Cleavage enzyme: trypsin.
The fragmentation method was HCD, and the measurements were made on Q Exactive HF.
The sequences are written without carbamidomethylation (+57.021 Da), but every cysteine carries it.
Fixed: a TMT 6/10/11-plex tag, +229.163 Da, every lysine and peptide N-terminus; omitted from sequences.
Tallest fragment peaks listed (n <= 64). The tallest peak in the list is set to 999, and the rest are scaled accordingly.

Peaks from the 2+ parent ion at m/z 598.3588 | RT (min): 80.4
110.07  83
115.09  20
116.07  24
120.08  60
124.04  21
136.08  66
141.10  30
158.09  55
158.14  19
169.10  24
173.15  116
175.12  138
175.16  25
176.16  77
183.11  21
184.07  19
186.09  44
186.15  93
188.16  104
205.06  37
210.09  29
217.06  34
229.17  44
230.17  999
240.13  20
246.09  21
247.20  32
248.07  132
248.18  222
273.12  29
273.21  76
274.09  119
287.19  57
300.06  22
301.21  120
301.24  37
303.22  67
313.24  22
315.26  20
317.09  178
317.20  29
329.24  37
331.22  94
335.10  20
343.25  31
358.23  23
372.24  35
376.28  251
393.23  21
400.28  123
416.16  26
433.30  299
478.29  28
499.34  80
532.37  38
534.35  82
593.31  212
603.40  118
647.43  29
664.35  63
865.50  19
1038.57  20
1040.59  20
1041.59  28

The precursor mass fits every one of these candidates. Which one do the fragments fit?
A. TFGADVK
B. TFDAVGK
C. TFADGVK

B = TFDAVGK.

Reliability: firm, 99%
Explained peaks: 376.28 y1 | 433.30 y2 | 532.37 y3 | 603.40 y4 | 865.50 y6 | 331.22 b1 | 478.29 b2 | 593.31 b3 | 664.35 b4 | 303.22 a1 | 120.08 imm. F | 230.17 tag ion